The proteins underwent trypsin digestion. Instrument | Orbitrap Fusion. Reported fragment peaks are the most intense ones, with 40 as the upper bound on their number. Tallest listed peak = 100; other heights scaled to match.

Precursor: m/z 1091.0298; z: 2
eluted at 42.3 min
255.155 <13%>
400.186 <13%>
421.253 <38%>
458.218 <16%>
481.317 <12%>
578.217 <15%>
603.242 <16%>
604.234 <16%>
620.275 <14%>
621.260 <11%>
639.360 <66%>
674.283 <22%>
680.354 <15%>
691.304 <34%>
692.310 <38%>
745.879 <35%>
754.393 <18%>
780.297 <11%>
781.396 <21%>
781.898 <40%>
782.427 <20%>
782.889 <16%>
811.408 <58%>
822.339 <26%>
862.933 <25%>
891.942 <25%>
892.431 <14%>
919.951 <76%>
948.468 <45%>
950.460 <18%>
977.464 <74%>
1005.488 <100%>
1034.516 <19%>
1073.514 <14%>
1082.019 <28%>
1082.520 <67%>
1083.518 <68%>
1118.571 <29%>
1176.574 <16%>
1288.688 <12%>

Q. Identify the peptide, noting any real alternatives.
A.
1. NLDGGYAMAGLLGHGDAFVFR	99%

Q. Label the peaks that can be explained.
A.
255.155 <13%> [?]
400.186 <13%> [b4]
421.253 <38%> [y3]
458.218 <16%> [?]
481.317 <12%> [?]
578.217 <15%> [?]
603.242 <16%> [b6-NH3]
604.234 <16%> [?]
620.275 <14%> [b6]
621.260 <11%> [?]
639.360 <66%> [y5]
674.283 <22%> [b7-NH3]
680.354 <15%> [y13^2+]
691.304 <34%> [b7]
692.310 <38%> [?]
745.879 <35%> [y14^2+]
754.393 <18%> [y6]
780.297 <11%> [?]
781.396 <21%> [y15^2+]
781.898 <40%> [?]
782.427 <20%> [?]
782.889 <16%> [?]
811.408 <58%> [y7]
822.339 <26%> [b8]
862.933 <25%> [y16^2+]
891.942 <25%> [?]
892.431 <14%> [?]
919.951 <76%> [y18^2+]
948.468 <45%> [y8]
950.460 <18%> [?]
977.464 <74%> [y19^2+]
1005.488 <100%> [y9]
1034.516 <19%> [?]
1073.514 <14%> [?]
1082.019 <28%> [parent-H2O^2+]
1082.520 <67%> [parent-NH3^2+]
1083.518 <68%> [?]
1118.571 <29%> [y10]
1176.574 <16%> [b12]
1288.688 <12%> [y12]

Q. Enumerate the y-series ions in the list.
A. y3, y5, y6, y7, y8, y9, y10, y12, y13, y14, y15, y16, y18 and y19.

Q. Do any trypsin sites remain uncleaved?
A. Missed cleavages: none.

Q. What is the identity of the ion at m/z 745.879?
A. The m/z 745.879 peak is y14^2+, meaning the last 14 residues (MAGLLGHGDAFVFR), charge 2+.